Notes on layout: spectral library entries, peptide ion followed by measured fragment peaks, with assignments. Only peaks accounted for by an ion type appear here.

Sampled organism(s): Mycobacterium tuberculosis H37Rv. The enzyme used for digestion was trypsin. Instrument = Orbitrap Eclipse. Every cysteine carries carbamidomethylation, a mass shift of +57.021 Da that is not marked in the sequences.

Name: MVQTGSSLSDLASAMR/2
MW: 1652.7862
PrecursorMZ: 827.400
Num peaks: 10
175.12 418 y1
203.12 502 a2
648.35 409 y6
703.34 471 y14-H2O^2
850.41 876 y8
963.50 426 y9
1050.52 590 y10
1137.55 449 y11
1194.58 999 y12
1295.63 980 y13
Probability: 0.99